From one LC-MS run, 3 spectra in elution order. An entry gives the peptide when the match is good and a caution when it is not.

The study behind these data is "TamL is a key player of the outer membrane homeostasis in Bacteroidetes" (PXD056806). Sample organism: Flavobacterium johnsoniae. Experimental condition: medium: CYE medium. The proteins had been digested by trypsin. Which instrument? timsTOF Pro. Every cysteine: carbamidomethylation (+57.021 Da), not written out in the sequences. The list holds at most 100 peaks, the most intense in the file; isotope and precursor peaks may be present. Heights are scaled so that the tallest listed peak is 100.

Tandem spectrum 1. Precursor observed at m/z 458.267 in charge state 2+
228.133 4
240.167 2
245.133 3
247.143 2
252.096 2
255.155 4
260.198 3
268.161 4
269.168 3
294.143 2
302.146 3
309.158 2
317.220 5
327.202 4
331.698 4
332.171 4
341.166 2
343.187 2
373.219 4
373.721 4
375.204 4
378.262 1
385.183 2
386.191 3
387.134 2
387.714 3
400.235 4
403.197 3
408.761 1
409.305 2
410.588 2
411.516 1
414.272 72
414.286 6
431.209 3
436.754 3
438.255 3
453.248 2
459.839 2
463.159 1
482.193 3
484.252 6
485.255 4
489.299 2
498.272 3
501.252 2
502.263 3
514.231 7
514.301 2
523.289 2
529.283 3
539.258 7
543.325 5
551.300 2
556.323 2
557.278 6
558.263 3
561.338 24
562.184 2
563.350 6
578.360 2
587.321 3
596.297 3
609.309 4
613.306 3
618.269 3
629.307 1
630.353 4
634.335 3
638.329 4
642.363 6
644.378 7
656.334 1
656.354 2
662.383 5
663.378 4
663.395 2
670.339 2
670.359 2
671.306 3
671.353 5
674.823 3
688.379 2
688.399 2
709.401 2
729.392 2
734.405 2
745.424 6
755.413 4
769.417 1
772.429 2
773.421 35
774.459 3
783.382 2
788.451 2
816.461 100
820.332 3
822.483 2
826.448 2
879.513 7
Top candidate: unknown

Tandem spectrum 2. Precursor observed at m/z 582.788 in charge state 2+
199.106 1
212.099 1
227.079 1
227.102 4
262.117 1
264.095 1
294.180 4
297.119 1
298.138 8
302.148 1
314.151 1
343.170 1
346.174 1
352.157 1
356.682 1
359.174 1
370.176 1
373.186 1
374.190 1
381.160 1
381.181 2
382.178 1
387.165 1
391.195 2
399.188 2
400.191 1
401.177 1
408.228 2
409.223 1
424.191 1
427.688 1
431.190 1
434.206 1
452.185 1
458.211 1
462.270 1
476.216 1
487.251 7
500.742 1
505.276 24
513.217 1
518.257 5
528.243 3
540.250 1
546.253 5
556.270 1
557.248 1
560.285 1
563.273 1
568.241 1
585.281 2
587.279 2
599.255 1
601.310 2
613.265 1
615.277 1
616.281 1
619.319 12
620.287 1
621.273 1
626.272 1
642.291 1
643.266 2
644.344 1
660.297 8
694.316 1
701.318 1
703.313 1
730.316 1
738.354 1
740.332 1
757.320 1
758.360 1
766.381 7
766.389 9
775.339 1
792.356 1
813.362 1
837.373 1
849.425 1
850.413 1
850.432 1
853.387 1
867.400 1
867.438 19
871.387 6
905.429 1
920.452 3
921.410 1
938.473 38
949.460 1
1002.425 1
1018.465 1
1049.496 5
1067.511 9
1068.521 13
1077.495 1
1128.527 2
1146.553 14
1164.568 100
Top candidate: PEATFNPNFK (near certain)
Calculated monoisotopic mass: 1163.5611 Da | Share of listed intensity explained: 75% | Organism: Flavobacterium johnsoniae | Cleavage: one end was not made by the enzyme
Assigned peaks: 1164.568 = prec+ | 938.473 = y8+ | 505.276 = y4+ | 867.438 = y7+ | 619.319 = y5+ | 766.389 = y6+ | 1067.511 = y9+ | 298.138 = b3+ | 660.297 = b6+ | 871.387 = b8+ | 1049.496 = y9-H2O+ | 546.253 = b5+ | 518.257 = a5+ | 294.180 = y2+ | 227.102 = b2+ | 920.452 = y8-H2O+ | 528.243 = b5-H2O+ | 643.266 = b6-NH3+ | 408.228 = y3+ | 391.195 = y3-NH3+ | 381.181 = b4-H2O+ | 399.188 = b4+ | 849.425 = y7-H2O+ | 1018.465 = b9+ | 199.106 = a2+ | 642.291 = b6-H2O+ | 850.413 = y7-NH3+ | 359.174 = int(FNP) | 740.332 = b7-NH3+ | 853.387 = b8-H2O+ | 262.117 = int(FN) | 400.191 = b4+ isotope | 850.432 = y7-H2O+ isotope

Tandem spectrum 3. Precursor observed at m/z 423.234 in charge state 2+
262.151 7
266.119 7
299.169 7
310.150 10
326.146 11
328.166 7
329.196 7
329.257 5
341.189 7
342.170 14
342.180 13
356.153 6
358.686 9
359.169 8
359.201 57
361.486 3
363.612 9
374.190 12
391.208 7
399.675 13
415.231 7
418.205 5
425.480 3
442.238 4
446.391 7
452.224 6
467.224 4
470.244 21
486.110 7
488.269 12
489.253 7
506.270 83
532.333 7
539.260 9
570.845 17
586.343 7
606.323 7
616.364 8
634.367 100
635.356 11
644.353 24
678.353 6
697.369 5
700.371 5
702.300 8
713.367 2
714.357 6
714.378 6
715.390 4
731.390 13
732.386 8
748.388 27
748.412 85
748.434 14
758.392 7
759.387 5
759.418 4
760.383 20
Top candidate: PNKFPSR (near certain)
Calculated monoisotopic mass: 844.4555 Da | Share of listed intensity explained: 52% | Organism: Flavobacterium johnsoniae | Cleavage: one end was not made by the enzyme
Assigned peaks: 634.367 = y5+ | 748.412 = y6+ | 506.270 = y4+ | 359.201 = y3+ | 470.244 = b4-NH3+ | 342.180 = y3-NH3+ | 731.390 = y6-NH3+ | 488.269 = y4-H2O+ | 616.364 = y5-H2O+ | 489.253 = y4-NH3+ | 341.189 = y3-H2O+ | 262.151 = y2+